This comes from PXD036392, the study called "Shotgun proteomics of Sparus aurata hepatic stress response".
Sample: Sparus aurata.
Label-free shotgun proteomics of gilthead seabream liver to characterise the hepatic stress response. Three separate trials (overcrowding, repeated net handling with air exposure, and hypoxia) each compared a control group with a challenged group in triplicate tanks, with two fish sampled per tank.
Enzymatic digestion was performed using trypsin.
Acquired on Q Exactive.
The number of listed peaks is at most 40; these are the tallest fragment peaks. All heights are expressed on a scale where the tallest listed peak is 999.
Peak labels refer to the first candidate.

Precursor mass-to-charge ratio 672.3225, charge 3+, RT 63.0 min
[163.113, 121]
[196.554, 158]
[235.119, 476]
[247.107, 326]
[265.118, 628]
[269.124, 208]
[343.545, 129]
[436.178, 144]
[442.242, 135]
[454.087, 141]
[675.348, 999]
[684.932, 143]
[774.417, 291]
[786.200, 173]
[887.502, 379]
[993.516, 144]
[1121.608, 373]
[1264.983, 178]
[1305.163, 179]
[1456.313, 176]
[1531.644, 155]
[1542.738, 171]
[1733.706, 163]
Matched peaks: y(6) 675.348, y(7) +V 774.417, y(8) +I 887.502, y(10) +PH 1121.608, a(2) 265.118, PH internal 235.119
Peptide call: EYAGTQEDPHIVPC(+57.02)IGTK
Reliability: 60%
Alternative assignments: none close